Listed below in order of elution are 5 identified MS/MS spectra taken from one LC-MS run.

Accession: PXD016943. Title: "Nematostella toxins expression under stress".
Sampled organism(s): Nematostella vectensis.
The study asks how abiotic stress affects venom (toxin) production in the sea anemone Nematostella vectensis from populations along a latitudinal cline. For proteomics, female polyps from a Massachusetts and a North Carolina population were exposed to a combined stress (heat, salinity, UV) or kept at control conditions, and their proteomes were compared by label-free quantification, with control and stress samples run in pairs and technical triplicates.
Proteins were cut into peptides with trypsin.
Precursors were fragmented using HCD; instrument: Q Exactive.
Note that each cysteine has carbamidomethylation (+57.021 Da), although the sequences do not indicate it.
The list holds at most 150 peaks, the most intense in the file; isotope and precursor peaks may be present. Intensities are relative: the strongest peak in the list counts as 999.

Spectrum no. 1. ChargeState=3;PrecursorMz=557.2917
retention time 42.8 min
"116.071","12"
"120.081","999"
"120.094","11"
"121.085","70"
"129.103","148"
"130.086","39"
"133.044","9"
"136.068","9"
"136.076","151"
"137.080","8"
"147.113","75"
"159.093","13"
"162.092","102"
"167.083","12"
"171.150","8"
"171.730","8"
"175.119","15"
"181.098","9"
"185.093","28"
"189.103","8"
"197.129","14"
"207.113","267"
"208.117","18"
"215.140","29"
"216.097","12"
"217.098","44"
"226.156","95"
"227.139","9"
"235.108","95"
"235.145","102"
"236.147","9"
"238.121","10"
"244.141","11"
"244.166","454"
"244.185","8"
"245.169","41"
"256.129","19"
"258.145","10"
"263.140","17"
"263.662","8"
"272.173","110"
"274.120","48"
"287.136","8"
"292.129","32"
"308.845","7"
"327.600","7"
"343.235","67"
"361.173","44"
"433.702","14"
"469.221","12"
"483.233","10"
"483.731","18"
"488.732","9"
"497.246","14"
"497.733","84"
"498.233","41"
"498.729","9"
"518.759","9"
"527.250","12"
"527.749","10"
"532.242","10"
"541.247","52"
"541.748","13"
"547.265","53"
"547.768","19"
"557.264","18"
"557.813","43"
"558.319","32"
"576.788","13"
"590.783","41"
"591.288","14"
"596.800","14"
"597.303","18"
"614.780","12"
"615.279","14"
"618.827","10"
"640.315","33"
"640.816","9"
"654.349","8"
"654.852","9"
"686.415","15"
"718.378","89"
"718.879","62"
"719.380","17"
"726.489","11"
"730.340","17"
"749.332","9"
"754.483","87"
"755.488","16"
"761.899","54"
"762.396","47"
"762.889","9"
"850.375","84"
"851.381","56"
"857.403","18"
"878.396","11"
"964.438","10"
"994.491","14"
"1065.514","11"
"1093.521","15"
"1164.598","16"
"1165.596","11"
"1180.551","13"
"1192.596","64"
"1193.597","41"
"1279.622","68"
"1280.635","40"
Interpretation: FSGAAGDRMPTHVVPK - 90%
Calculated monoisotopic mass: 1668.8406 Da; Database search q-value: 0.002
Assigned peaks: imm(F) 120.081, y2 244.166, a2 207.113, y1-18 129.103, y2-18 226.156, b2 235.108, y14^2+ 718.378, y1 147.113, imm(F) iso1 121.085, y3 343.235, y14^2+ iso1 718.879, y15^2+ 761.899, b3-18 274.120, y15^2+ iso1 762.396, b2-18 217.098, y2 iso1 245.169, y1-17 130.086, b3 292.129, a2 iso1 208.117, y14^2+ iso2 719.380, b12^2+ iso1 615.279, internal VP 197.129, internal SGA 216.097, b12^2+ 614.780, y11^2+ 618.827, y12^2+ iso1 654.852, y2-17 227.139, internal SGAA 287.136, y12^2+ 654.349

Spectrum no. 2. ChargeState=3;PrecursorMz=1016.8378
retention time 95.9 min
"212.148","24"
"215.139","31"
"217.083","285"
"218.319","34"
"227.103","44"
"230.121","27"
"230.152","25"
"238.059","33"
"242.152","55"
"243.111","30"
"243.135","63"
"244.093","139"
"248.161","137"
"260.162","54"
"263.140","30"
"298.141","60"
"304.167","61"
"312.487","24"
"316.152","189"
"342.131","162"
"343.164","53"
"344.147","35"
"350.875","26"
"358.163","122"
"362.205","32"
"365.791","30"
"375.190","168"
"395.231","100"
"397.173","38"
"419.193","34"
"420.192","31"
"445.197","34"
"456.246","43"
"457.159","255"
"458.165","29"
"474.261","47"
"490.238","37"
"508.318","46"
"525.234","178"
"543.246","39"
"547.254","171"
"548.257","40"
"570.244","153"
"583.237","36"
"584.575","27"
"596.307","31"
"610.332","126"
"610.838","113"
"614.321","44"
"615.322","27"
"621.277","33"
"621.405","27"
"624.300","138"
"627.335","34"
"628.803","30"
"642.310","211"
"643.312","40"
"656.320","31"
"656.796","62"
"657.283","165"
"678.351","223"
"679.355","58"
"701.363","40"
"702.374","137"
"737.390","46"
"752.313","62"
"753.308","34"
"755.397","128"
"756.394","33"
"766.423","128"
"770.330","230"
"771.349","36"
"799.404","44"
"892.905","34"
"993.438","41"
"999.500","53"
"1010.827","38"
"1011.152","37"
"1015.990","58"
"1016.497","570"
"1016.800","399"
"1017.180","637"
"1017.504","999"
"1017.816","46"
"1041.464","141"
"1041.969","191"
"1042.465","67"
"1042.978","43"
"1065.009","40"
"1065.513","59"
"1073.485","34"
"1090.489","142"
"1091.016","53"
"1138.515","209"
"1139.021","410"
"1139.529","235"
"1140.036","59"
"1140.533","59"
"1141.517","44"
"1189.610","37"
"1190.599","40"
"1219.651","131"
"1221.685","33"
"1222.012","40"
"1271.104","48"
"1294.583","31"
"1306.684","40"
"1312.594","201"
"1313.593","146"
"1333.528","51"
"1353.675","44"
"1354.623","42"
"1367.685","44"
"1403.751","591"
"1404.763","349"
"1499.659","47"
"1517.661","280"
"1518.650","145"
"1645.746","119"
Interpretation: SEVEEEEEKEDALKPSPDADTVILFTK - 90%
Calculated monoisotopic mass: 3047.4710 Da; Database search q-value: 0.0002
Assigned peaks: y13 1403.751, y13 iso1 1404.763, b2 217.083, b13 1517.661, b3 316.152, y2 248.161, y13^2+ 702.374, y11 1219.651, y14^2+ 766.423, y11^2+ 610.332, internal EVE 358.163, b14 1645.746, y11^2+ iso1 610.838, y3 395.231, b3-18 298.141, b11 1333.528, b23^2+ 1271.104, b13-18 1499.659, y4 508.318, y12 1306.684, internal PSPD 397.173, p-18^3+ 1010.827, internal PSPDAD 583.237, b4 445.197, y5 621.405, y2-18 230.152

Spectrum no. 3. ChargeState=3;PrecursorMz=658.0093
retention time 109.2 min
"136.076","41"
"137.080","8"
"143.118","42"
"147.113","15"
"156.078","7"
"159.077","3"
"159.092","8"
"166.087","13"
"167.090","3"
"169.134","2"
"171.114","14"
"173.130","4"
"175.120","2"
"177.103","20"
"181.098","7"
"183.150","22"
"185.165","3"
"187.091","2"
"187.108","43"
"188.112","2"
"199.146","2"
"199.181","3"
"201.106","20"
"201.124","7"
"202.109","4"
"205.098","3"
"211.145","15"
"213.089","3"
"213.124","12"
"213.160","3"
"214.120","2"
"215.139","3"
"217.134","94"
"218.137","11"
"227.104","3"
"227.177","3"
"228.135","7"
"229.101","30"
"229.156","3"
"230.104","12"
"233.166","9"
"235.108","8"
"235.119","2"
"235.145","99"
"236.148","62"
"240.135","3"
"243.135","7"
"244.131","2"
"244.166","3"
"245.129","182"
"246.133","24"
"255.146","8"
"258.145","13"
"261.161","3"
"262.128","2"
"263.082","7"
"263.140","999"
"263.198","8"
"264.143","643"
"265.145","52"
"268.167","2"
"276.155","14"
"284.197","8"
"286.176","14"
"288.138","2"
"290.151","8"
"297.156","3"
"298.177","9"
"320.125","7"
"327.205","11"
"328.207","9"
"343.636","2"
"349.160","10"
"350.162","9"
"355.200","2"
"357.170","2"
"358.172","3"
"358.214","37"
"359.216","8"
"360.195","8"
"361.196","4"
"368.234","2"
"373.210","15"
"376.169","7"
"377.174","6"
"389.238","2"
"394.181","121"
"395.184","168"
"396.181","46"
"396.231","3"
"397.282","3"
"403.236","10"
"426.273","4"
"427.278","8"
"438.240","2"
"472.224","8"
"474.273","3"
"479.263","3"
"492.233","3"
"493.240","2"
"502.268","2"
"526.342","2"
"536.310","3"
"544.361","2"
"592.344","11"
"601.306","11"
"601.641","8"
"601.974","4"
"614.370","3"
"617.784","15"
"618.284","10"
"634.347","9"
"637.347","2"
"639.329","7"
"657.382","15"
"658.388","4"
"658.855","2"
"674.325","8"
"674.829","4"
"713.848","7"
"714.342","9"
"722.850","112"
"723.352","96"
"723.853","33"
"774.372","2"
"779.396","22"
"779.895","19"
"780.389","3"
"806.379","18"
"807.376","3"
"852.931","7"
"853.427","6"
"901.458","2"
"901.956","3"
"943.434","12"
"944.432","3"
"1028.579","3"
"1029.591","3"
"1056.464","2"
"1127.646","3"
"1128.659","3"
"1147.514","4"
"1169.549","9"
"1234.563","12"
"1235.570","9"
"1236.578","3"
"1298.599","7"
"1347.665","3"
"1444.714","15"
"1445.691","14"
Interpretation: AVPFIPISGFHGDNMLEK - 90%
Calculated monoisotopic mass: 1970.9924 Da; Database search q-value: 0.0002
Assigned peaks: y7-17^2+ 395.184, y13^2+ 722.850, y13^2+ iso1 723.352, a2 143.118, y13^2+ iso2 723.853, y14^2+ 779.396, y14^2+ iso1 779.895, y7 806.379, y11^2+ 617.784, y13 1444.714, y1 147.113, y2 276.155, b2 171.114, y2-18 258.145, y11 1234.563, y8 943.434, y16^3+ 601.306, y11^2+ iso1 618.284, y13-17^2+ 714.342, y11 iso1 1235.570, y8^2+ 472.224, y16^3+ iso1 601.641, y12^2+ 674.325, y13-18^2+ 713.848, y15^2+ 852.931, y15^2+ iso1 853.427, y10 1147.514, y16^3+ iso2 601.974, y12^2+ iso1 674.829, b10 1029.591, y7 iso1 807.376, y8 iso1 944.432, y16^2+ iso1 901.956, y11 iso2 1236.578, y12 1347.665, y4-18 502.268, y3 389.238, y16^2+ 901.458, b3 268.167

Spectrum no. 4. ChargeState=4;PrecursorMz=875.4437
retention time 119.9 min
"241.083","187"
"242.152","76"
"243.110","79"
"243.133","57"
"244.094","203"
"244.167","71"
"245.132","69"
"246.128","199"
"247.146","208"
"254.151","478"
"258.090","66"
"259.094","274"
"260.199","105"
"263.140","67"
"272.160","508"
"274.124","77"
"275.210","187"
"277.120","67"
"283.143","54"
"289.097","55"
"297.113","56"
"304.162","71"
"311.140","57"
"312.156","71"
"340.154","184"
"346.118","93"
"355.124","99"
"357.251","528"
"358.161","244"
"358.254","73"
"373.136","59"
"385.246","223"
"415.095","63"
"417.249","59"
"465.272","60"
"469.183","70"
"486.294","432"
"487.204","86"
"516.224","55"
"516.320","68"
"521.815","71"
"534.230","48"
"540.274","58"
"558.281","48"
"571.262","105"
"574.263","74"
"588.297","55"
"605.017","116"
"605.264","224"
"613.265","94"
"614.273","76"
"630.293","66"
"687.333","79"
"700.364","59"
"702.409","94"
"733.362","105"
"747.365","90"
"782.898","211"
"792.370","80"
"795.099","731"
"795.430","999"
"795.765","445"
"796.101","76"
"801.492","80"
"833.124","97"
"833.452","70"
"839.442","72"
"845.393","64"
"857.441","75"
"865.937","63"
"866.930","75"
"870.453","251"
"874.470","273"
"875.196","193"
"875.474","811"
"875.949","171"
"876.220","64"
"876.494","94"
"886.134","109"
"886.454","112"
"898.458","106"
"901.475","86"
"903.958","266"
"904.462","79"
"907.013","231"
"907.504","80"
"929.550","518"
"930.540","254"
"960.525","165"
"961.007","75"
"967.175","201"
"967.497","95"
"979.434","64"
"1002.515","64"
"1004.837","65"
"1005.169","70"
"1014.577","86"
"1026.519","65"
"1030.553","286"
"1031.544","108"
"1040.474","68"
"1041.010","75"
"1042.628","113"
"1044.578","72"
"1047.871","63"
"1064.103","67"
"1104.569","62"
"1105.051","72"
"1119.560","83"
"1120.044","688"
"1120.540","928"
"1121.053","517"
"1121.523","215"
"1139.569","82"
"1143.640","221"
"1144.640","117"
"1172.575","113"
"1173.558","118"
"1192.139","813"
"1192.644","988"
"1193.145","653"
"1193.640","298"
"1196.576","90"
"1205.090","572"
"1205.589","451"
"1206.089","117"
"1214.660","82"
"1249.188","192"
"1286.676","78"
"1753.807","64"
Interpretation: EVEENGGQCLPCVVDIRDESAVLGAVQEAVKK - 85%
Calculated monoisotopic mass: 3497.7130 Da; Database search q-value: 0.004
Assigned peaks: y22^3+ iso1 795.430, y22^2+ iso1 1192.644, y22^2+ 1192.139, y22^3+ 795.099, y22^2+ iso2 1193.145, y3-17 357.251, y9 929.550, y22^3+ iso2 795.765, y22^2+ iso3 1193.640, b3 358.161, y17^2+ 907.013, y2 275.210, b3-18 340.154, y17^3+ 605.017, y10 1042.628, y24^3+ 886.134, internal EEN-18 355.124, y6 702.409, internal GQC 346.118, b4 487.204, y7 801.492, internal GGQ 243.110, internal LGA 242.152, y22^3+ iso3 796.101, y3-17 iso1 358.254, y10^2+ 521.815, y28^3+ iso1 1005.169, y28^3+ 1004.837, y29^3+ 1047.871, y9^2+ 465.272, internal EEN 373.136

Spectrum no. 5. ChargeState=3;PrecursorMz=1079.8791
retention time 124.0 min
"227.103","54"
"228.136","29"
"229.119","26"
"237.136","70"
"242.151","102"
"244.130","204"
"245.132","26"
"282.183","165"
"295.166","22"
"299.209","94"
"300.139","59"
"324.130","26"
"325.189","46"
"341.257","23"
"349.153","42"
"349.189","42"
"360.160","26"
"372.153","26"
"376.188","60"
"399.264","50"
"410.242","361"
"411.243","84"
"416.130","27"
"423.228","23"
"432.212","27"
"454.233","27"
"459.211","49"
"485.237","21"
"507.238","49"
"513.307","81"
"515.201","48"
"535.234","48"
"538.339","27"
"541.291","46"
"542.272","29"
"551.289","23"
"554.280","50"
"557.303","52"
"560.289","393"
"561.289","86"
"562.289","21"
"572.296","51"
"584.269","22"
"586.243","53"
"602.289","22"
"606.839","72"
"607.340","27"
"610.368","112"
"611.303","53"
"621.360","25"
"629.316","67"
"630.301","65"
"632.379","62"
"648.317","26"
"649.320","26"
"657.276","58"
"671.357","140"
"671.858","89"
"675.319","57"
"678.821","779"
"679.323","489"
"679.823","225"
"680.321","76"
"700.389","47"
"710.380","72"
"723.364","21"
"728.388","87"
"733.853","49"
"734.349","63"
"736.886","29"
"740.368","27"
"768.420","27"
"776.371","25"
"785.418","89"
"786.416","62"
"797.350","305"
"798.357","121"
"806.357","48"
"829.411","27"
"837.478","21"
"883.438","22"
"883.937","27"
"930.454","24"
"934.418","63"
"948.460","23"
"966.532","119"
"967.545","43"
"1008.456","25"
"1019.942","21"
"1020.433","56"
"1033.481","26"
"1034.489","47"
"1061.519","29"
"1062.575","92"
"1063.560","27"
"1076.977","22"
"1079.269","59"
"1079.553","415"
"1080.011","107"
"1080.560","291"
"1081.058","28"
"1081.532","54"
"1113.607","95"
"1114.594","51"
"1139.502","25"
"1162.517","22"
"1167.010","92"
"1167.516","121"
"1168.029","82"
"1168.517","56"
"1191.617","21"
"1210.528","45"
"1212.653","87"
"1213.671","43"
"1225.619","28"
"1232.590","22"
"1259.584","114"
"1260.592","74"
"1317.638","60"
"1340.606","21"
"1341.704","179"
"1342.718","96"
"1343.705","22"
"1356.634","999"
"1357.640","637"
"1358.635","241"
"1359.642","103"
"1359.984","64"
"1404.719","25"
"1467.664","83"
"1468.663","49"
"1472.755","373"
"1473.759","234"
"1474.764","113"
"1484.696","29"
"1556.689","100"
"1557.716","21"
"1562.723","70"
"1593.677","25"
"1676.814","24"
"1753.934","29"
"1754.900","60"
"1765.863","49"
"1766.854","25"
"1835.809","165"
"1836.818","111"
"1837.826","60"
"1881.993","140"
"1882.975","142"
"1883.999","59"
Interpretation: KLVGDPNLEFVEMPALQPPEVQMDPNMAK - 99%
Calculated monoisotopic mass: 3236.5920 Da; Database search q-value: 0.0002
Assigned peaks: y12 1356.634, y12^2+ 678.821, y12 iso1 1357.640, y12^2+ iso1 679.323, y5 560.289, b13 1472.755, b8-18^2+ 410.242, y12 iso2 1358.635, b13 iso1 1473.759, y12^2+ iso2 679.823, b12 1341.704, internal PAL 282.183, b12^2+ 671.357, b17 1881.993, b9 966.532, y11 1259.584, b13 iso2 1474.764, b6 610.368, y12 iso3 1359.642, internal LQ 242.151, b12 iso1 1342.718, b10 1113.607, b14^2+ 785.418, b12^2+ iso1 671.858, b11 1212.653, y5 iso1 561.289, y13-17 1467.664, b5 513.307, y12^2+ iso3 680.321, y11 iso1 1260.592, b11^2+ 606.839, y11^2+ 630.301, y13-17^2+ 734.349, y8 934.418, internal EFV 376.188, internal MPA 300.139, y6 675.319, internal PE 227.103, b10^2+ 557.303, y13-18^2+ 733.853, y13-17 iso1 1468.663, y16 1765.863, y7 806.357, internal PNL 325.189, y3 349.189, b13^2+ 736.886, b16 1753.934, y13 1484.696, internal NL 228.136, y16^2+ iso1 883.937, internal PNLE 454.233, b11^2+ iso1 607.340, y9 1033.481, internal VE 229.119, internal VEM 360.160, y16 iso1 1766.854, internal PPEVQ 551.289, internal PPEV 423.228, b3 341.257, y16^2+ 883.438, y10 1162.517, b8 837.478, y5 iso2 562.289